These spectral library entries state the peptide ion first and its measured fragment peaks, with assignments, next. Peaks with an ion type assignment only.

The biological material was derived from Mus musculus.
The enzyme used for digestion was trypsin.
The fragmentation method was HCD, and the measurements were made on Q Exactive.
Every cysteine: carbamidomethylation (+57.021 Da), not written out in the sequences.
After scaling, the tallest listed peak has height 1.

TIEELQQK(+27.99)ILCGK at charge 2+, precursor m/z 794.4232
- 129.102 (I=0.114) "y1-H2O+"
- 147.112 (I=0.061) "y1+"
- 187.143 (I=1.000) "a2+"
- 204.133 (I=0.200) "y2+"
- 215.138 (I=0.383) "b2+"
- 231.097 (I=0.060) "int EE-CO"
- 241.081 (I=0.106) "int EE-H2O"
- 242.149 (I=0.078) "int LQ"
- 243.133 (I=0.083) "int IE"
- 259.092 (I=0.201) "int EE"
- 344.181 (I=0.137) "b3+"
- 364.164 (I=0.434) "y3+"
- 372.175 (I=0.093) "int IEE"
- 455.212 (I=0.065) "b4-H2O+"
- 473.223 (I=0.146) "b4+"
- 477.248 (I=0.352) "y4+"
- 590.331 (I=0.179) "y5+"
- 746.421 (I=0.202) "y6+"
- 857.451 (I=0.095) "y7-NH3+"
- 874.479 (I=0.171) "y7+"
- 985.512 (I=0.141) "y8-NH3+"
- 1002.537 (I=0.182) "y8+"
- 1115.620 (I=0.133) "y9+"
- 1244.666 (I=0.101) "y10+"
- 1373.706 (I=0.165) "y11+"
Posterior probability: 90%

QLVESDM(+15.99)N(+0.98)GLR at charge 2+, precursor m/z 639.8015
- 101.071 (I=0.112) "a1+"
- 102.055 (I=0.127) "imm(E)"
- 158.092 (I=0.104) "y1-NH3+"
- 175.118 (I=0.463) "y1+"
- 201.122 (I=0.115) "int VE-CO"
- 214.154 (I=0.901) "a2+"
- 224.138 (I=0.557) "b2-H2O+"
- 225.122 (I=0.129) "b2-NH3+"
- 229.118 (I=0.191) "int VE"
- 242.149 (I=0.385) "b2+"
- 323.206 (I=0.180) "b3-H2O+"
- 324.191 (I=0.214) "b3-NH3+"
- 341.217 (I=0.212) "b3+"
- 345.223 (I=1.000) "y3+"
- 460.250 (I=0.265) "y4+"
- 543.287 (I=0.302) "y5-CH4SO+"
- 607.285 (I=0.270) "y5+"
- 630.797 (I=0.310) "parent-H2O++"
- 658.314 (I=0.120) "y6-CH4SO+"
- 722.310 (I=0.130) "y6+"
- 745.344 (I=0.414) "y7-CH4SO+"
- 809.343 (I=0.523) "y7+"
- 874.387 (I=0.472) "y8-CH4SO+"
- 920.376 (I=0.115) "y8-H2O+"
- 938.385 (I=0.462) "y8+"
- 973.456 (I=0.565) "y9-CH4SO+"
- 1037.453 (I=0.382) "y9+"
Posterior probability: 99%

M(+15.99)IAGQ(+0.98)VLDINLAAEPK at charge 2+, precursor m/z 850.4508
- 129.102 (I=0.136) "y1-H2O+"
- 130.086 (I=0.073) "y1-NH3+"
- 147.112 (I=0.078) "y1+"
- 197.128 (I=0.118) "b2-CH4SO+"
- 226.154 (I=0.071) "y2-H2O+"
- 228.133 (I=0.071) "int IN"
- 229.118 (I=0.088) "int Q(+0.98)V"
- 233.131 (I=1.000) "a2+"
- 244.165 (I=0.369) "y2+"
- 258.109 (I=0.094) "int AGQ(+0.98)"
- 261.126 (I=0.459) "b2+"
- 268.165 (I=0.176) "b3-CH4SO+"
- 314.152 (I=0.056) "b3-H2O+"
- 325.187 (I=0.071) "b4-CH4SO+"
- 332.162 (I=0.461) "b3+"
- 355.196 (I=0.120) "y3-H2O+"
- 444.245 (I=0.086) "y4+"
- 490.231 (I=0.075) "a5+"
- 515.281 (I=0.194) "y5+"
- 518.229 (I=0.123) "b5+"
- 553.298 (I=0.062) "b6-CH4SO+"
- 617.297 (I=0.060) "b6+"
- 742.407 (I=0.138) "y7+"
- 855.492 (I=0.189) "y8+"
- 970.515 (I=0.169) "y9+"
- 1083.604 (I=0.354) "y10+"
- 1182.668 (I=0.180) "y11+"
- 1368.731 (I=0.278) "y13+"
- 1439.766 (I=0.256) "y14+"
Posterior probability: 95%